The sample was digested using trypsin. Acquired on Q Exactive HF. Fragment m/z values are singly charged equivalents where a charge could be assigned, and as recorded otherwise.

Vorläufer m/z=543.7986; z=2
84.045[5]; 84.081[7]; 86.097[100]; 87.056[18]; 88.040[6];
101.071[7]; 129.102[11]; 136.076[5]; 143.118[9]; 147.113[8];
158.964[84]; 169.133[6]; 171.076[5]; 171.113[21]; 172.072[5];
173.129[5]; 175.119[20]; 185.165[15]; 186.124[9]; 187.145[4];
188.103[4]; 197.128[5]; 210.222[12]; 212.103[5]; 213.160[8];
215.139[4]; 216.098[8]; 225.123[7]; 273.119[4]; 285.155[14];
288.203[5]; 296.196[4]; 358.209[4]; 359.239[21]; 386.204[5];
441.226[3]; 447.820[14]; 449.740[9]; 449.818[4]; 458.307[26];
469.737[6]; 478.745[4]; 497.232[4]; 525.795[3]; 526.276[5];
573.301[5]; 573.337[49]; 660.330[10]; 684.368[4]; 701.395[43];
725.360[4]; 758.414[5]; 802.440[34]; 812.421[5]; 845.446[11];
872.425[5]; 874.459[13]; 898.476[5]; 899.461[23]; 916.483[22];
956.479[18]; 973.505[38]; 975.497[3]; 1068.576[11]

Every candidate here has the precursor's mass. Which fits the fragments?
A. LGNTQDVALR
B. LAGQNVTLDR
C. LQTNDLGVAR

Best fit: A

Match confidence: 99%
Marked peaks: 84.045 = imm. Q-NH3; 86.097 = imm. L/I; 87.056 = imm. N; 88.040 = imm. D; 101.071 = imm. Q; 143.118 = a2; 171.113 = b2; 172.072 = int(GN); 175.119 = y1; 188.103 = int(NT-CO); 216.098 = int(NT); 273.119 = int(GNT); 285.155 = b3; 288.203 = y2; 358.209 = a4; 359.239 = y3; 386.204 = b4; 449.740 = y8-H2O²⁺; 458.307 = y4; 478.745 = y9-NH3²⁺; 497.232 = b5-NH3; 573.337 = y5; 684.368 = y6-NH3; 701.395 = y6; 802.440 = y7; 898.476 = y8-H2O; 899.461 = y8-NH3; 916.483 = y8; 956.479 = y9-NH3; 973.505 = y9